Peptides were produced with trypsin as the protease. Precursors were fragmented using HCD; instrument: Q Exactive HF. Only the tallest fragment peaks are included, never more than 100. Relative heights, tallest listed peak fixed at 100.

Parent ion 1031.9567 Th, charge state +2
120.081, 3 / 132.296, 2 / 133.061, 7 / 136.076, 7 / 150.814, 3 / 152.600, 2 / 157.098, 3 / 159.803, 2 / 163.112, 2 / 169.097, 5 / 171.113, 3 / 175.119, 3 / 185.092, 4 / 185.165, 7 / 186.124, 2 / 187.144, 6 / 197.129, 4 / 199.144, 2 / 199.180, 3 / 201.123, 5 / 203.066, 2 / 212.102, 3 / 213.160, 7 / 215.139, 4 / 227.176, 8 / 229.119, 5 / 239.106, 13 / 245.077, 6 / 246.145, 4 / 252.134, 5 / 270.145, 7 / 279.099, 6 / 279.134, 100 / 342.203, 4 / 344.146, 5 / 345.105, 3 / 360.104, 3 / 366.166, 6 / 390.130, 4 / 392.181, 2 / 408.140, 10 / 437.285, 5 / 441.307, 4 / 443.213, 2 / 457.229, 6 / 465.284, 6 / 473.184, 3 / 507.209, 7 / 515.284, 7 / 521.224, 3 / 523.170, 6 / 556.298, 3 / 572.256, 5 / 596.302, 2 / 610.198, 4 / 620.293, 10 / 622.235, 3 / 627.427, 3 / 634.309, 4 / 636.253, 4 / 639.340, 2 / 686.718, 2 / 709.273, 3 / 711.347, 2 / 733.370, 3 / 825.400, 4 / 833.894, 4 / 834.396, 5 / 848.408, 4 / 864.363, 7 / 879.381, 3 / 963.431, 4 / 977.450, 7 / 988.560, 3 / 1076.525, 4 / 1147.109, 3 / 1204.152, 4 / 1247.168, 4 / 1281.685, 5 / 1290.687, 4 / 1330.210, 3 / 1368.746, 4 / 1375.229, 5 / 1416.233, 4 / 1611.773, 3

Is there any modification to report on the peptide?
No.

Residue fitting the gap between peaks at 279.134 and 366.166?
The residue matching the gap of 87.032 is serine (S), residue mass 87.032.

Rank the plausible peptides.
{"LVEYDIDEVVYDEDSPY": "high, 98%"}

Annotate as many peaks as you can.
immonium Y (136.076), a2 (185.165), b2 (213.160), y2 (279.134), b3 (342.203), internal DID (344.146), internal DED (360.104), y3 (366.166), internal EYD-18 (390.130), internal VEY (392.181), internal EYD (408.140), internal DEVV (443.213), internal IDEV (457.229), internal VEYD (507.209), internal EYDI (521.224), internal YDED (523.170), b5 (620.293), b6 (733.370), b7 (848.408), b8 (977.450), b9 (1076.525)